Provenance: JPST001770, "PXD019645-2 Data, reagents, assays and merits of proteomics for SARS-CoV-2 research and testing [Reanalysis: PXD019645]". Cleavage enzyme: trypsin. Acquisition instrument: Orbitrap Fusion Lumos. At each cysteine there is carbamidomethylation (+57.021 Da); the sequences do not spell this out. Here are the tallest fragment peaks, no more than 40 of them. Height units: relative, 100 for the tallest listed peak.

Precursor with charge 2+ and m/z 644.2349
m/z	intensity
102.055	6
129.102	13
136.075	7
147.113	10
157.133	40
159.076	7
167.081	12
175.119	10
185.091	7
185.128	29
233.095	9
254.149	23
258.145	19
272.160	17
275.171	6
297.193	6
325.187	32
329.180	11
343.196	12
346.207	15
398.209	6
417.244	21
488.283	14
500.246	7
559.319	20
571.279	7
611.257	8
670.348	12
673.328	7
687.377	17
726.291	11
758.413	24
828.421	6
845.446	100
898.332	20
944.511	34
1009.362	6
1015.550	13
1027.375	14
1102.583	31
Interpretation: EMEGDDCEFR (fairly confident)
Chemical formula: C50H74N14O22S2 | Calculated monoisotopic mass: 1286.4544 Da | Bond coverage: 5 of 9 | Order not shown by the fragments: E1-M2, G4-D5, C7-F9
Peak identities:
102.055	6	a1
129.102	13	unknown
136.075	7	unknown
147.113	10	unknown
157.133	40	unknown
159.076	7	unknown
167.081	12	unknown
175.119	10	y1
185.091	7	unknown
185.128	29	unknown
233.095	9	a2
254.149	23	unknown
258.145	19	unknown
272.160	17	unknown
275.171	6	unknown
297.193	6	unknown
325.187	32	unknown
329.180	11	unknown
343.196	12	unknown
346.207	15	unknown
398.209	6	unknown
417.244	21	unknown
488.283	14	unknown
500.246	7	unknown
559.319	20	unknown
571.279	7	unknown
611.257	8	y4
670.348	12	unknown
673.328	7	unknown
687.377	17	unknown
726.291	11	y5
758.413	24	unknown
828.421	6	unknown
845.446	100	unknown
898.332	20	y7
944.511	34	unknown
1009.362	6	y8-H2O
1015.550	13	unknown
1027.375	14	y8
1102.583	31	unknown